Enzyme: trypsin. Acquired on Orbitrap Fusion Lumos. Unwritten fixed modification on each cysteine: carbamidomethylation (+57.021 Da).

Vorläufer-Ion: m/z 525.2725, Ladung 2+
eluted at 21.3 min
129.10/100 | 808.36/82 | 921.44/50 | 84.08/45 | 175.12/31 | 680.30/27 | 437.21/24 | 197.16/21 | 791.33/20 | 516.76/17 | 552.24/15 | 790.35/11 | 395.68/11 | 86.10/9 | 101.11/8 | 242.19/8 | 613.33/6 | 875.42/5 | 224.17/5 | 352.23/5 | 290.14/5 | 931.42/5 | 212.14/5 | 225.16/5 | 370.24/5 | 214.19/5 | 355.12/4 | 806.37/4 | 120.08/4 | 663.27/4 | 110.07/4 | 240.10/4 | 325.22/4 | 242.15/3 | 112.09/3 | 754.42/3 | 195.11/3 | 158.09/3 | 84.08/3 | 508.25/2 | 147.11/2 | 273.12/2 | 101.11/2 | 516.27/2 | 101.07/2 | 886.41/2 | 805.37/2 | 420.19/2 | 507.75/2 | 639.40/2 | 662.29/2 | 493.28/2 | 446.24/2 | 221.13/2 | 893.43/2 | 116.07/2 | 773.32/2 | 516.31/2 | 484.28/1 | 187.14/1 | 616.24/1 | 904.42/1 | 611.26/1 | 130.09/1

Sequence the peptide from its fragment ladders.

Since the precursor at m/z 525.2725 has charge 2+, its neutral mass is 1048.530 Da.

From a start of water plus a proton (19.018), the y ions read from the C-terminal end:
y1 175.12: +156.10 = R
y2 290.14: +115.02 = D
y3 437.21: +147.07 = F
y4 552.24: +115.03 = D
y5 680.30: +128.06 = Q
y6 808.36: +128.06 = Q
y7 921.44: +113.08 = L/I
The last y ion falls 128.10 short of MH+, which corresponds to K

The b-ion series, read from the N-terminus, with a start of 1.007 (one proton):
b2 242.19: +241.18 = perhaps K + L/I (order unknown)
b3 370.24: +128.05 = Q
b5 613.33: +243.09 = perhaps D + Q, or E + N, or G + W (order unknown)
b7 875.42: +262.09 = perhaps D + F, or M + M (order unknown)
Interval from the last b ion to the full peptide (MH+ less H2O): 156.11 = R

Sequence matched: KIQQDFDR (theoretical mass 1048.530 Da). These steps cannot tell L from I.

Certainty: 99%
Assigned peaks: 84.08 -> imm. K-NH3 | 86.10 -> imm. L/I | 101.07 -> imm. Q | 101.11 -> a1 | 112.09 -> imm. R-NH3 | 120.08 -> imm. F | 158.09 -> y1-NH3 | 175.12 -> y1 | 214.19 -> a2 | 224.17 -> b2-H2O | 225.16 -> b2-NH3 | 242.15 -> internal IQ | 242.19 -> b2 | 273.12 -> y2-NH3 | 290.14 -> y2 | 352.23 -> b3-H2O | 370.24 -> b3 | 395.68 -> y6-H2O^2 | 420.19 -> y3-NH3 | 437.21 -> y3 | 516.27 -> prec-H2O^2 | 516.76 -> prec-NH3^2 | 552.24 -> y4 | 613.33 -> b5 | 662.29 -> y5-H2O | 663.27 -> y5-NH3 | 680.30 -> y5 | 790.35 -> y6-H2O | 791.33 -> y6-NH3 | 808.36 -> y6 | 875.42 -> b7 | 904.42 -> y7-NH3 | 921.44 -> y7